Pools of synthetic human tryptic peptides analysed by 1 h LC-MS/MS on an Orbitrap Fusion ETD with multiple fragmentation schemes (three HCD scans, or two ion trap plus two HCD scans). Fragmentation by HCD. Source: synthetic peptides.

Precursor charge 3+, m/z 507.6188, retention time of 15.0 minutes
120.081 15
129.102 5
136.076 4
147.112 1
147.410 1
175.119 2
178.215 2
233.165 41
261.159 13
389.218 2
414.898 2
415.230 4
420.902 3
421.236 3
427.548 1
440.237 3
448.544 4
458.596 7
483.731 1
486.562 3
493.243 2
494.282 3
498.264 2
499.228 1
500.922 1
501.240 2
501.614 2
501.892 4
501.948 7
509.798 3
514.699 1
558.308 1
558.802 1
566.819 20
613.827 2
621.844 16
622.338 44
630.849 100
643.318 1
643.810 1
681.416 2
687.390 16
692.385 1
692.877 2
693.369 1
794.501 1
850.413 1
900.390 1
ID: FIQNSHLIKHQR [99%]
Chemical formula: C68H109N23O17
Error: -1.7 ppm
Cleavages seen: 8 of 11
Observed mass: 1519.835 Da
Residues the ladder does not order: S5-H6, I8-K9, H10-Q11
Interpreted peaks:
120.081 15 imm. F
129.102 5 unknown
136.076 4 unknown
147.112 1 unknown
147.410 1 unknown
175.119 2 y1
178.215 2 unknown
233.165 41 a2
261.159 13 b2
389.218 2 b3
414.898 2 unknown
415.230 4 unknown
420.902 3 y10³⁺
421.236 3 y10³⁺ 13C
427.548 1 unknown
440.237 3 y3
448.544 4 unknown
458.596 7 y11³⁺
483.731 1 unknown
486.562 3 unknown
493.243 2 unknown
494.282 3 unknown
498.264 2 unknown
499.228 1 unknown
500.922 1 unknown
501.240 2 unknown
501.614 2 precursor-H2O³⁺
501.892 4 unknown
501.948 7 precursor-NH3³⁺
509.798 3 y8²⁺
514.699 1 unknown
558.308 1 y9-NH3²⁺
558.802 1 unknown
566.819 20 y9²⁺
613.827 2 unknown
621.844 16 y10-H2O²⁺
622.338 44 y10-NH3²⁺
630.849 100 y10²⁺
643.318 1 unknown
643.810 1 unknown
681.416 2 y5
687.390 16 y11²⁺
692.385 1 unknown
692.877 2 unknown
693.369 1 unknown
794.501 1 y6
850.413 1 unknown
900.390 1 unknown